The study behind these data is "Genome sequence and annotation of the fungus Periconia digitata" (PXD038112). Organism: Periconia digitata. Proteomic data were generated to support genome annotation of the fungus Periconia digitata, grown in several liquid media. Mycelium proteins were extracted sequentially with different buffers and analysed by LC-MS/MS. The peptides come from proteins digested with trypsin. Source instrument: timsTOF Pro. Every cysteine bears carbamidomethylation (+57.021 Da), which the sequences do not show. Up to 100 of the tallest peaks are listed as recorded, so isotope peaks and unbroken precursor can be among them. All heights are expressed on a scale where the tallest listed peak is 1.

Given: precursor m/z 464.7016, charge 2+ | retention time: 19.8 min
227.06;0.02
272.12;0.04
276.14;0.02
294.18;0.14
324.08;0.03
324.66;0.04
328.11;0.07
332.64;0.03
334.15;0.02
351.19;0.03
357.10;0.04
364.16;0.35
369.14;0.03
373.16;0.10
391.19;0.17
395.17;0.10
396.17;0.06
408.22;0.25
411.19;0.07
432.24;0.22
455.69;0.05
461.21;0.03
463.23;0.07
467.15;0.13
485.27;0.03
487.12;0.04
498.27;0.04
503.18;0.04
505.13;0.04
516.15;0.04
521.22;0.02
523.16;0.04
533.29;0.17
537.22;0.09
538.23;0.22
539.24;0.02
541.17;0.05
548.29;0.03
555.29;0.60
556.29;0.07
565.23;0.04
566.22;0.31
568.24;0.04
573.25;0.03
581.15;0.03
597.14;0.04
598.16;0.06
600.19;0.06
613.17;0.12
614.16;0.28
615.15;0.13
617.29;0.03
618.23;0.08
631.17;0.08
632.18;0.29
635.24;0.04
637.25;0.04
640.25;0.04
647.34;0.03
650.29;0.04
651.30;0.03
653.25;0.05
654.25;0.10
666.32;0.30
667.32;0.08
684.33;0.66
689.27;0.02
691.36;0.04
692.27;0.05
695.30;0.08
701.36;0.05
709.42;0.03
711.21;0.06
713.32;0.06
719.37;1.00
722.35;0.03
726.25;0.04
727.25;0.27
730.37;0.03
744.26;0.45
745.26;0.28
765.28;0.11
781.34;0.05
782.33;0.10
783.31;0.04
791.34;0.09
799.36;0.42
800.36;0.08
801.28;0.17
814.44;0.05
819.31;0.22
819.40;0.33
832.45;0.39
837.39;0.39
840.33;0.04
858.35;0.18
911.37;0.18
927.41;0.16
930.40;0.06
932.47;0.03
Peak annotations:
294.18 y(2) +FK
408.22 y(3) +N
555.29 y(4) +F
684.33 y(5) +E
799.36 y(6) +D
391.19 y(3)-NH3
666.32 y(5)-H2O
334.15 y(5)-NH3++
781.34 y(6)-H2O
782.33 y(6)-NH3
227.06 b(2)-H2O
455.69 p-H2O++
556.29 y(4) isotope
667.32 y(5)-H2O isotope
800.36 y(6) isotope
Matches:
* EDEFNFK (confident, 99%)
Cleavages seen: 5 of 6; Organism: Periconia digitata